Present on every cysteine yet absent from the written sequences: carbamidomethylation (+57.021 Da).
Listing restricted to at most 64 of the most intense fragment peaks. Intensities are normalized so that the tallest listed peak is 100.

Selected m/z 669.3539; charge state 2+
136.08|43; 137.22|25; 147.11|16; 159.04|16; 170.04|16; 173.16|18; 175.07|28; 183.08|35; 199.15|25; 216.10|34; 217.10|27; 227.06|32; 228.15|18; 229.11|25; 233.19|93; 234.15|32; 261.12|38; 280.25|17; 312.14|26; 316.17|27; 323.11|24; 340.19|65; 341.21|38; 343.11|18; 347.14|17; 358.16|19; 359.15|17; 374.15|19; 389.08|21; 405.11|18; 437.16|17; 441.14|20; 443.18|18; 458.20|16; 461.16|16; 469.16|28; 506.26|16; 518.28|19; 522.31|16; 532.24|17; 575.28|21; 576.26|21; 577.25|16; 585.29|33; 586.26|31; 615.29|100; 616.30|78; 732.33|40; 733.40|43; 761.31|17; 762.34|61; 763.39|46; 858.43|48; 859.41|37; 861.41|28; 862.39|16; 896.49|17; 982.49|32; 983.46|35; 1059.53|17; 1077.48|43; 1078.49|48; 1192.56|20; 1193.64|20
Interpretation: FLSEVFPELEK
Confidence in the match: 99%
Other possibilities: none
Calculated monoisotopic mass: 1336.6915 Da
Mass error: +1.3 ppm
Explained intensity: 25%
Bonds covered: 7 of 10
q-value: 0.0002
Organism: Trichodesmium erythraeum
Neutral mass: 1336.693 Da
Order not fixed by the main ion series: F1-L2, S3-E4, L9-E10
Fragment ions: y5 (615.29); a2 (233.19); y6 (762.34); y9 (1077.48); b2 (261.12); y7 (861.41); b5 (576.26); y3 (389.08); y4 (518.28); y9-H2O (1059.53); y7 isotope (862.39); y1 (147.11)

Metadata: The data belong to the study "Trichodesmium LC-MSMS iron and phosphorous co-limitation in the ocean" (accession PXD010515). The sample analysed here came from Trichodesmium erythraeum IMS101. Conditions of this sample: strain: IMS101. Peptides were produced with trypsin as the protease. These spectra were measured on Orbitrap Fusion. Fragment m/z values are accurate only to about 0.5.